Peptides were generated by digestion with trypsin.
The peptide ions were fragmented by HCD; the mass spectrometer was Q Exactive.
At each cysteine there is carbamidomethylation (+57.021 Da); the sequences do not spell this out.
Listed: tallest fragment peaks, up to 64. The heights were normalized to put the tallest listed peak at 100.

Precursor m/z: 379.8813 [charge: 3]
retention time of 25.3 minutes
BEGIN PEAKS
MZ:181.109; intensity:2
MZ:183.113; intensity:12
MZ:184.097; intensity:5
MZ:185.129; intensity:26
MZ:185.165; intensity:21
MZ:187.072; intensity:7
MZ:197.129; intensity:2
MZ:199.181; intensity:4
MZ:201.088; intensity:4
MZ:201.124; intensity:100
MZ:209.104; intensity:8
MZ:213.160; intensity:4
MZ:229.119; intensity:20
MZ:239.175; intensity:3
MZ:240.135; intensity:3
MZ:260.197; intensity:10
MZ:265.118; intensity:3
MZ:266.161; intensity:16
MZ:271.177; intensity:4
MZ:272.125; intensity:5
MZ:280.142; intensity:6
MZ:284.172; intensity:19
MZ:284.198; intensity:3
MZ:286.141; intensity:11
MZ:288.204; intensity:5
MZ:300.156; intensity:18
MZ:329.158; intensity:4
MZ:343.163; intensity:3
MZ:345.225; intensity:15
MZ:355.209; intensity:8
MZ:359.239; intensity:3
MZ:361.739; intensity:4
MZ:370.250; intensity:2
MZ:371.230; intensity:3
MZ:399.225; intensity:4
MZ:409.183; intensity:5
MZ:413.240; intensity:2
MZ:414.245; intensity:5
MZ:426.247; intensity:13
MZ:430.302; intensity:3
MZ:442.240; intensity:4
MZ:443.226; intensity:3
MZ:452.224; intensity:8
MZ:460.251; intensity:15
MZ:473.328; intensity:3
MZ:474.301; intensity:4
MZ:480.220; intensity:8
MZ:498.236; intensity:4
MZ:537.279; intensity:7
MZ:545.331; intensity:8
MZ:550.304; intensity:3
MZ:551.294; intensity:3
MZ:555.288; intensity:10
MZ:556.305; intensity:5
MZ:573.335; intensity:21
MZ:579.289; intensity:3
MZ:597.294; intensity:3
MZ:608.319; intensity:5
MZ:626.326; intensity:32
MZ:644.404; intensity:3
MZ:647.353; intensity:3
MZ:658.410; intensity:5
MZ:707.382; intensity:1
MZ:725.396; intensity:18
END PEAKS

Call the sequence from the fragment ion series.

Precursor: m/z 379.8813; charge: 3+; neutral mass: 1136.622 Da.

In the y series, reading runs from the C-terminus and begins at water plus a proton (19.018):
y2 284.172: +265.154 = possibly H + K (order not shown)
y3 355.209: +71.037 = A
y4 426.247: +71.038 = A
y5 555.288: +129.041 = E
y6 626.326: +71.038 = A
y7 725.396: +99.070 = V
From the end of the y ladder to the whole peptide (MH+): 412.23 = a gap, not read here

In the b series, reading runs from the N-terminus and begins at a proton (1.007):
b2 229.119: +228.112 = possibly D + L/I, or E + V, or M + P (order not shown)
b3 300.156: +71.037 = A
b4 413.240: +113.084 = L/I

The steps fix {228.112}ALVAEAA{265.154}, where a mass stands for residues that they leave open. Each L may be isoleucine.

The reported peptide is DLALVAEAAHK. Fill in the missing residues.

DL weighs 228.111, for the gap of 228.112.
HK weighs 265.154, for the gap of 265.154.
The peptide's calculated mass is 1136.619 Da.

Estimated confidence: 99%
Annotated peaks:
m/z 284.17: y2 +HK
m/z 355.21: y3 +A
m/z 426.25: y4 +A
m/z 555.29: y5 +E
m/z 626.33: y6 +A
m/z 725.40: y7 +V
m/z 229.12: b2 +DL
m/z 300.16: b3 +A
m/z 413.24: b4 +L
m/z 266.16: y2-18
m/z 537.28: y5-18
m/z 608.32: y6-18
m/z 707.38: y7-18
m/z 201.12: a2
m/z 181.11: AH-28 internal
m/z 185.13: LA internal
m/z 185.17: LV-28 internal
m/z 201.09: AE internal
m/z 209.10: AH internal
m/z 213.16: LV internal
m/z 272.13: AEA internal
m/z 280.14: AAH internal
m/z 284.20: ALV internal
m/z 343.16: AEAA internal
m/z 409.18: EAAH internal